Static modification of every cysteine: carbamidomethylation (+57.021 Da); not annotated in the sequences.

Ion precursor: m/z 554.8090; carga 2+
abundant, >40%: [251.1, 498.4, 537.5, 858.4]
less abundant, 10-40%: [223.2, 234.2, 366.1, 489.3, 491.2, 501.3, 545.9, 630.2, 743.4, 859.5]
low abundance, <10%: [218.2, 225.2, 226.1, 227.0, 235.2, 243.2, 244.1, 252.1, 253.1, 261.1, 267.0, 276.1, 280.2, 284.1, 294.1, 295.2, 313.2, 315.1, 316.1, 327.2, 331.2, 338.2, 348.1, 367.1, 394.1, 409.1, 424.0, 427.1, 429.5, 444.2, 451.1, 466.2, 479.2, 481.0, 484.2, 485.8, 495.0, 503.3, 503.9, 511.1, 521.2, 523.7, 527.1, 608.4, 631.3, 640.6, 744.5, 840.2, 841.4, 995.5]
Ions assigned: y(3) 444.2 | y(4) 501.3 | y(5) 630.2 | y(6) 743.4 | y(7) 858.4 | y(8) 995.5 | y(8)++ 498.4 | b(2) 251.1 | b(3) 366.1 | b(4) 479.2 | b(5) 608.4 | y(7)-NH3 841.4 | y(8)-H2O++ 489.3 | b(3)-H2O 348.1 | a(2) 223.2 | a(3) 338.2 | precursor-H2O++ 545.9 | b(3) isotope 367.1 | y(5) isotope 631.3 | y(6) isotope 744.5 | y(7) isotope 859.5
ID: LHDLEGAK[+70.0419]R [0.85]
Chemical formula: C48H81N15O15
Mass error: -0.2 ppm
Explained intensity: 69%
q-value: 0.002
Protein: S-ribosylhomocysteine lyase (luxS, O34667)
Residues: 131-139
Taxon: Bacillus subtilis
Neutral mass: 1107.603 Da
Order not fixed by the main ion series: A7-R9

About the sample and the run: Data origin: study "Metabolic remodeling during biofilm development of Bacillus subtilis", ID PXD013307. Organism(s): Bacillus subtilis subsp. subtilis NCIB 3610 = ATCC 6051 = DSM 10. Experimental condition: strain: NCIB 3610; material: pellicle biofilm cells; time: 28 h. Protein cleavage by trypsin. Fragment ions were generated by HCD. The fragment scans are low resolution (about ±0.5 m/z).